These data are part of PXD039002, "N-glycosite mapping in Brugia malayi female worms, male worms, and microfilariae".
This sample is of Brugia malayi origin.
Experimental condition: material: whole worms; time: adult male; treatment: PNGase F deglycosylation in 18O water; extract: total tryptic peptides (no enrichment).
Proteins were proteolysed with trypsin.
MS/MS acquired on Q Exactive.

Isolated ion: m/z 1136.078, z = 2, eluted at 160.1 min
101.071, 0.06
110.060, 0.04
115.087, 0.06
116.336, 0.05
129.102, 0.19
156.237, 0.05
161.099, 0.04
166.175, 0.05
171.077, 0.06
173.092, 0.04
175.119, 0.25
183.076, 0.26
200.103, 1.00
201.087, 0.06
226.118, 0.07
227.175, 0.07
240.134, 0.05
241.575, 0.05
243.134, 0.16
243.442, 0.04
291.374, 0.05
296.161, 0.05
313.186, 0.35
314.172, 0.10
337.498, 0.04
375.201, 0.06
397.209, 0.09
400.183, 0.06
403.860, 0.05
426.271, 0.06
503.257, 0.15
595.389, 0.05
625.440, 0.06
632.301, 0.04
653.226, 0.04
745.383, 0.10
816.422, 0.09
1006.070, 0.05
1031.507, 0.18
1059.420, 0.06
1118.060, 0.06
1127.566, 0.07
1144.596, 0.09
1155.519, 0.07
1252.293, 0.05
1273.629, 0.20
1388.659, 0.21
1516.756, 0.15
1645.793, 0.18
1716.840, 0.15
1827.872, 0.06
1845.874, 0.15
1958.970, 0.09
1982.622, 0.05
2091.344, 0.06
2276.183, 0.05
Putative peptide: AQILEAEKDEISQALEQAER [99%]
Mods: none | Chemical formula: C95H159N27O37 | Calculated mass: 2270.1390 Da | Intensity explained: 73% | Backbone bonds with an ion: 16 of 19 | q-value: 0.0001 | Stretches of unproven order: A1-Q2, S12-Q13, A18-E19
Interpreted peaks: 101.071 -> Q immonium | 173.092 -> internal EA-CO | 175.119 -> y1 | 183.076 -> b2-NH3 | 200.103 -> b2 | 201.087 -> internal EA | 227.175 -> internal IL | 243.134 -> internal LE | 296.161 -> b3-NH3 | 313.186 -> b3 | 314.172 -> internal LEA | 375.201 -> y3 | 426.271 -> b4 | 503.257 -> y4 | 632.301 -> y5 | 745.383 -> y6 | 816.422 -> y7 | 1031.507 -> y9 | 1127.566 -> b10 | 1144.596 -> y10 | 1273.629 -> y11 | 1388.659 -> y12 | 1516.756 -> y13 | 1645.793 -> y14 | 1716.840 -> y15 | 1827.872 -> y16-H2O | 1845.874 -> y16 | 1958.970 -> y17